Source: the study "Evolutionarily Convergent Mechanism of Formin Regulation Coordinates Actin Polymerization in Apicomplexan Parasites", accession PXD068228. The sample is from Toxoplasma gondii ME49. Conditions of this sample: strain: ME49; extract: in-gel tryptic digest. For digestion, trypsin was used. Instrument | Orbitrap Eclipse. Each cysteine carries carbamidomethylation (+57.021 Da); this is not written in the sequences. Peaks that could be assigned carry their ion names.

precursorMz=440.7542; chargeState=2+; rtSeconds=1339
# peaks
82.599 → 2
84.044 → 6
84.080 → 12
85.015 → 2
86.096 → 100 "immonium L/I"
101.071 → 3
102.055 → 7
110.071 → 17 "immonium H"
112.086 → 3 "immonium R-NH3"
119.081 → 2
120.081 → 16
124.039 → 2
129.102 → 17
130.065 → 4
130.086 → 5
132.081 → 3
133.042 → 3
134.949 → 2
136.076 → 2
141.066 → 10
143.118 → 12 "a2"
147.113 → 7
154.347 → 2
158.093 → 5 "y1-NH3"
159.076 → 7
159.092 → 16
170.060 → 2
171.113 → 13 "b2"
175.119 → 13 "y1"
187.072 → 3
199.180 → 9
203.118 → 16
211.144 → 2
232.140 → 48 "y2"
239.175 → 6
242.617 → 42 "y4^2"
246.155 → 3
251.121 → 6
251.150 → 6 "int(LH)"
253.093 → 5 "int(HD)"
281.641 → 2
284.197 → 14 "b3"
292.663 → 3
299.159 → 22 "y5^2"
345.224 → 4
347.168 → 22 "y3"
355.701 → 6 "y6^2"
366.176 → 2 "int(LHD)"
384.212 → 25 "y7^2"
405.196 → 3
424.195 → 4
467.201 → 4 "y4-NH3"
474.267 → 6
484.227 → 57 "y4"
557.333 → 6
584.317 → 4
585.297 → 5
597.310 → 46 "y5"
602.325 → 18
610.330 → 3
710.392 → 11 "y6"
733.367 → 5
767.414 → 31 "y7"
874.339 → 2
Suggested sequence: LGLLHDGR
Conf.: almost certain
Calculated monoisotopic mass: 879.4926 Da
Share of listed intensity explained: 68%
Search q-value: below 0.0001
From protein: DEAD/DEAH box helicase domain-containing protein (TGME49_294350, A0A125YTI6)
Protein positions: 2083-2090
Protein's organism: Toxoplasma gondii
Order not fixed by the main ion series: none